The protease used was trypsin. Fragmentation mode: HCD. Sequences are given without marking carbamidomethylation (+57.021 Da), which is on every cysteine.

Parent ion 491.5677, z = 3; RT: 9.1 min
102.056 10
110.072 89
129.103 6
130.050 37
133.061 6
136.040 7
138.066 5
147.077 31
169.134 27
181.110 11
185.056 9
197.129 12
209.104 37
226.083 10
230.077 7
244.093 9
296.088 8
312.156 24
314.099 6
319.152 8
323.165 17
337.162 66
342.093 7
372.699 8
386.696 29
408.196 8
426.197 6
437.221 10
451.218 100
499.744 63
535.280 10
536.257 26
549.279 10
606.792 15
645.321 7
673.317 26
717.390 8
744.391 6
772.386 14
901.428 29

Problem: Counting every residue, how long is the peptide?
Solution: A total of 13 residues.

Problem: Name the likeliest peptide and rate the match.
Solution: HAQAQHVEPVDNQ (0.99)

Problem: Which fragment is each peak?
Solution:
mz,ion
102.056,immonium E
110.072,immonium H
130.050,y1-NH3
147.077,y1
169.134,int PV-CO
181.110,a2
197.129,int PV
209.104,b2
230.077,int DN
244.093,y2-NH3
312.156,int PVD
319.152,b3-H2O
337.162,b3
386.696,b7²⁺
408.196,b4
426.197,int PVDN
451.218,b8²⁺
499.744,b9²⁺
536.257,b5
549.279,b10²⁺
606.792,b11²⁺
645.321,a6
673.317,b6
744.391,a7
772.386,b7
901.428,b8

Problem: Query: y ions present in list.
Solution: y1.